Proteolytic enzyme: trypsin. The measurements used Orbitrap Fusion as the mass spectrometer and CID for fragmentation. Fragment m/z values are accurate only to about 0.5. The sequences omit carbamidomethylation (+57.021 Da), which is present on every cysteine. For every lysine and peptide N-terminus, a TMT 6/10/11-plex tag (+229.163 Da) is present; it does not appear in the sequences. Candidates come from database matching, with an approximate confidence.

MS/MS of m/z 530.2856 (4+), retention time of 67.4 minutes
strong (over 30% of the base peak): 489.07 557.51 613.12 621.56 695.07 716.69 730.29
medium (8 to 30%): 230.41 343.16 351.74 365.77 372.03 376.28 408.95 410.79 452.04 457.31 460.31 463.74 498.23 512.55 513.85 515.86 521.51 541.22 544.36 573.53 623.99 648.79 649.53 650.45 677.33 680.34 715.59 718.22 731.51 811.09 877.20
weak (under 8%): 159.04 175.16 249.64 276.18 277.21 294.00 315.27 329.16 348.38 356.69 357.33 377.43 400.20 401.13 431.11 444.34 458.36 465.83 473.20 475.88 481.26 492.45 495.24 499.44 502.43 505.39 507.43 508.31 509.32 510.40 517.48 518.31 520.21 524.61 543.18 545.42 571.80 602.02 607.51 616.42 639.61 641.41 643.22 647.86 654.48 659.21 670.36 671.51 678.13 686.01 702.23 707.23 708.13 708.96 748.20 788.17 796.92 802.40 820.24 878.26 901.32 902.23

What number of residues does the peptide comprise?
Residue count: 16.

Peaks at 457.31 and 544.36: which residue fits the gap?
The gap amounts to 87.05; the matching residue is serine (S) at residue mass 87.03.

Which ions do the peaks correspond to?
  175.16 y1
  401.13 y3
  498.23 y4
  410.79 y8^2
  489.07 y9^2
  557.51 y10^2
  372.03 y10^3
  621.56 y11^2
  695.07 y12^2
  463.74 y12^3
  343.16 b1
  457.31 b2
  544.36 b3
  730.29 b4
  811.09 b12^2
  541.22 b12^3
  573.53 b13^3
  648.79 b15^3
  315.27 a1
  159.04 imm(W)
  458.36 b2 iso1
  545.42 b3 iso1

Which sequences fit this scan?
#1 LNSWFQHRPPGAPPER (confidence 0.99)

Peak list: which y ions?
y1, y3, y4, y8, y9, y10, y11 and y12.

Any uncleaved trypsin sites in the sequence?
It has none.